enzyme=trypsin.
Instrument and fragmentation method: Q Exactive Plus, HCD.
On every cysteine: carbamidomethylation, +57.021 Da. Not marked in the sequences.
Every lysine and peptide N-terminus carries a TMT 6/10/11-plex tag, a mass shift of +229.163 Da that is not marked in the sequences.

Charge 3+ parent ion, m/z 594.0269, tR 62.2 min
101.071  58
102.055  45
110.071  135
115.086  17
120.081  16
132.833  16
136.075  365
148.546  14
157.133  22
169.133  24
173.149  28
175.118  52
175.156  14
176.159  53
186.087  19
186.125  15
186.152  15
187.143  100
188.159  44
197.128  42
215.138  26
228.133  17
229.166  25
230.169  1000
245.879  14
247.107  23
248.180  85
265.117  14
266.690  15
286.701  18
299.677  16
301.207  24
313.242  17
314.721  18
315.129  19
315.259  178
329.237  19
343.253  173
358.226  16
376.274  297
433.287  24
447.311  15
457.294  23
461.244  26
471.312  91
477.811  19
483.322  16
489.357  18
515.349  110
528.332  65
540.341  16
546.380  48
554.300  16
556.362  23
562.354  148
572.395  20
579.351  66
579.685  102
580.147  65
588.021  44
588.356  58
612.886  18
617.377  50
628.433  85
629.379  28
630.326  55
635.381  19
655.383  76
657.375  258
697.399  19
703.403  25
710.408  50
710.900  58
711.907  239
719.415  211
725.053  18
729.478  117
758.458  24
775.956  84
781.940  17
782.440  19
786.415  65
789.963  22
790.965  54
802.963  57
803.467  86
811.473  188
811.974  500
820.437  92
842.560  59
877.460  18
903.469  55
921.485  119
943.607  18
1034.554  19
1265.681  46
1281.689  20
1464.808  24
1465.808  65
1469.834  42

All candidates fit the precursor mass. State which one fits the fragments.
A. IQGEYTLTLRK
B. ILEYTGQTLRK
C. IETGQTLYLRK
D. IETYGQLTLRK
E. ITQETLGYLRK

A

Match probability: 99%
Peaks accounted for:
* 376.274 = y1
* 266.690 = y2 2+
* 562.354 = y7 2+
* 655.383 = y9 2+
* 719.415 = y10 2+
* 343.253 = b1
* 471.312 = b2
* 528.332 = b3
* 657.375 = b4
* 820.437 = b5
* 921.485 = b6
* 515.349 = y2-NH3
* 628.433 = y3-NH3
* 314.721 = y3-NH3 2+
* 729.478 = y4-NH3
* 842.560 = y5-NH3
* 943.607 = y6-NH3
* 710.408 = y10-H2O 2+
* 710.900 = y10-NH3 2+
* 903.469 = b6-H2O
* 315.259 = a1
* 629.379 = a4
* 588.021 = precursor-H2O 3+
* 588.356 = precursor-NH3 3+
* 315.129 = int QGE
* 101.071 = imm. Q
* 102.055 = imm. E
* 136.075 = imm. Y
* 230.169 = cleaved tag